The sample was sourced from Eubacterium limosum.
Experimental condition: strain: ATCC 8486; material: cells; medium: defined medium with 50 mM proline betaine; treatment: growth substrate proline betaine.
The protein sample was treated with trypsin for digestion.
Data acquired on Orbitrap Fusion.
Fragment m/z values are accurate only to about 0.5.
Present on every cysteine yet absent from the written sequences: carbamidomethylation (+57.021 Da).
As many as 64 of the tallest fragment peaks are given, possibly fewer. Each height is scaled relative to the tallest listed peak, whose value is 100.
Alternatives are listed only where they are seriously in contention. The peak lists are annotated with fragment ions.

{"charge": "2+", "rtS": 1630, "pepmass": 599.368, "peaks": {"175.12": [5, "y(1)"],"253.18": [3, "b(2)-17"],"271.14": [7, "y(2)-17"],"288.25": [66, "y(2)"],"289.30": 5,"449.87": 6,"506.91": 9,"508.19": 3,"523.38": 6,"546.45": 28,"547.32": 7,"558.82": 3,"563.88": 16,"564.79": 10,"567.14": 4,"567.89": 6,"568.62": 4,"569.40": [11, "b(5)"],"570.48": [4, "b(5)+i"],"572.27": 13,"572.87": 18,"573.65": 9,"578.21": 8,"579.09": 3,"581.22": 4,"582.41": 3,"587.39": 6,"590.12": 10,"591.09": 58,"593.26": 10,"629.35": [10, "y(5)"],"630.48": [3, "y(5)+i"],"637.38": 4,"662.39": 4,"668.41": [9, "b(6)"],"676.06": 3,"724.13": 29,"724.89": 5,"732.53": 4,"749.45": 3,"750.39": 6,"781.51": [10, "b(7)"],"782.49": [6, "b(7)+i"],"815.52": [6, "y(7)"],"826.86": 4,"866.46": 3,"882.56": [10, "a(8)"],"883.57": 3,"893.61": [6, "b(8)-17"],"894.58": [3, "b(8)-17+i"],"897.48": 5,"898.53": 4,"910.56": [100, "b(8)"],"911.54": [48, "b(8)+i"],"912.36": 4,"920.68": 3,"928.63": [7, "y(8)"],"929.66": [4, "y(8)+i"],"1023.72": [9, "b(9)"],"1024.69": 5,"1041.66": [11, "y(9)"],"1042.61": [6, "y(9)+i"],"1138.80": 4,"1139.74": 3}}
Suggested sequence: RLIGEVIELR
Estimated confidence: almost certain
Mods: none; Formula: C53H96N16O15; Order not shown by the fragments: G4-E5